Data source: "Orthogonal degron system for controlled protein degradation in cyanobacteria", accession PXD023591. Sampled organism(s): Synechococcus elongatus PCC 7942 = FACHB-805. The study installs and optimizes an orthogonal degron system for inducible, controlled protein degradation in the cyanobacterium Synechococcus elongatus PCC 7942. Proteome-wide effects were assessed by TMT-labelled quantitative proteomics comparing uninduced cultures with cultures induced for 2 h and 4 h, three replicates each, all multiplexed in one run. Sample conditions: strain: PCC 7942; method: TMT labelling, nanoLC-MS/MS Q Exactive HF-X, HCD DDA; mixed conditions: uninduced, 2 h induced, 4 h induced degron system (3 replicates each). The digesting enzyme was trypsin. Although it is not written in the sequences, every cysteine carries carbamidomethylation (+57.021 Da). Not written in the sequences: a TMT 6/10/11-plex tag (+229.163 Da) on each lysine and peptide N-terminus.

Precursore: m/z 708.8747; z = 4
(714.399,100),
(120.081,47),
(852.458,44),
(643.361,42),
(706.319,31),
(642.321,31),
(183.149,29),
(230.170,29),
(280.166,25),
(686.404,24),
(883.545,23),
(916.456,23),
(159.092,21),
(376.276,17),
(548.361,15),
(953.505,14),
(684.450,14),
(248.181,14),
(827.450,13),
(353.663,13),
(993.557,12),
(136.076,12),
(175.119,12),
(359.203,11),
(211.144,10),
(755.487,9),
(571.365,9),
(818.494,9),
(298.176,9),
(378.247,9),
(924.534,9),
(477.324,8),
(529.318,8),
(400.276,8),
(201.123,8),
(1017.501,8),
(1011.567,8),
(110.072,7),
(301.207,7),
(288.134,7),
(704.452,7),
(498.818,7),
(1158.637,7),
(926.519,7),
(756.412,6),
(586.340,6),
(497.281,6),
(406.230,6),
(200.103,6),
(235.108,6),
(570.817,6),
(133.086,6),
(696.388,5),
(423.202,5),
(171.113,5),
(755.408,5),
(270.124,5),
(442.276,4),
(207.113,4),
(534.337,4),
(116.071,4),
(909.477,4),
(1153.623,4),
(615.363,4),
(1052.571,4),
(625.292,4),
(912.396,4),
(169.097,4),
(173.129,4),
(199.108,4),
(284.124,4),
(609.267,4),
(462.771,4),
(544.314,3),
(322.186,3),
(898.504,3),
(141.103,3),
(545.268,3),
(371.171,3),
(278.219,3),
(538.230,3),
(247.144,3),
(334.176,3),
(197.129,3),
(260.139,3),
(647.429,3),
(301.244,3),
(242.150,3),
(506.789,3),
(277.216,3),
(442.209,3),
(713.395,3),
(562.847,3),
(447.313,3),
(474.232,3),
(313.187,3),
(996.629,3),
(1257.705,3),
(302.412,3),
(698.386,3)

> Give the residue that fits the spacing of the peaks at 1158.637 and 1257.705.
The separation is 99.068, consistent with valine (V) at residue mass 99.068.

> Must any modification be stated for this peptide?
Yes, the peptide bears oxidation on M23.

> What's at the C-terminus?
The residue is arginine (R).

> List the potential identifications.
AVEGGAPISFVATWTVTPLPADM[Oxidation]TR (99%)

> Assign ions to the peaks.
| m/z | ion |
|---|---|
| 120.081 | imm F |
| 159.092 | imm W |
| 175.119 | y1 |
| 230.170 | cleaved tag |
| 280.166 | int. PIS-H2O |
| 284.124 | int. PAD |
| 298.176 | int. PIS |
| 301.207 | b1 |
| 334.176 | int. SFV |
| 353.663 | y6^2+ |
| 359.203 | y3-CH4SO |
| 400.276 | b2 |
| 423.202 | y3 |
| 474.232 | y4-CH4SO |
| 529.318 | b3 |
| 538.230 | y4 |
| 544.314 | int. PISFV |
| 545.268 | y5-CH4SO |
| 586.340 | b4 |
| 609.267 | y5 |
| 615.363 | a5 |
| 642.321 | y6-CH4SO |
| 643.361 | b5 |
| 686.404 | a6 |
| 696.388 | b6-H2O |
| 706.319 | y6 |
| 714.399 | b6 |
| 755.408 | y7-CH4SO |
| 852.458 | y8-CH4SO |
| 916.456 | y8 |
| 924.534 | b8 |
| 953.505 | y9-CH4SO |
| 993.557 | b9-H2O |
| 1011.567 | b9 |
| 1017.501 | y9 |
| 1052.571 | y10-CH4SO |
| 1153.623 | y11-CH4SO |
| 1158.637 | b10 |
| 1257.705 | b11 |
Likely also present: EVLIAQIAGAINGVATK, charge 3, m/z 709.44; its peaks: y1 376.276, y2 477.324, y3 548.361, b3 571.365, y4 647.429, b4 684.450, y5 704.452, b5 755.487, y6 818.494, b6 883.545, b7 996.629